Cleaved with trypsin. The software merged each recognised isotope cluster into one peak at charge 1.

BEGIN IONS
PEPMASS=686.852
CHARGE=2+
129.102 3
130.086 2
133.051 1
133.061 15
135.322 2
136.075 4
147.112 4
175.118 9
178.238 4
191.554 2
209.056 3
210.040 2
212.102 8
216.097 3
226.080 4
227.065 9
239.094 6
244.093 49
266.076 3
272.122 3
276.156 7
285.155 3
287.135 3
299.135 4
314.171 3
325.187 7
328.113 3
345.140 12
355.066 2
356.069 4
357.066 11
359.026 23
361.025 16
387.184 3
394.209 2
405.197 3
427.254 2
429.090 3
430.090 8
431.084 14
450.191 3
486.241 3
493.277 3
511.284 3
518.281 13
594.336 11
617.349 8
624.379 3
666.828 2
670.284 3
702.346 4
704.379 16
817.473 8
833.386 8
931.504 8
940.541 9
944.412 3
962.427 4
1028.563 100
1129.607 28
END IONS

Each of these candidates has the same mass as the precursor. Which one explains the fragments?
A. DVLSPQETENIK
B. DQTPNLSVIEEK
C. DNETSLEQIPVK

DQTPNLSVIEEK, listed as B. Matched b and y ions per candidate: 1 for A, 12 for B and 1 for C.

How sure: 99%
Assignments: y1 +K = 147.112, y2 +E = 276.156, y3 +E = 405.197, y4 +I = 518.281, y5 +V = 617.349, y6 +S = 704.379, y7 +L = 817.473, y8 +N = 931.504, y9 +P = 1028.563, y10 +T = 1129.607, b2 +DQ = 244.093, b3 +T = 345.140, y1-18 = 129.102, y1-17 = 130.086, y3-18 = 387.184, b2-18 = 226.080, b2-17 = 227.065, b3-17 = 328.113, a2 = 216.097, internal PN = 212.102, internal PNL = 325.187, internal PNLSV = 511.284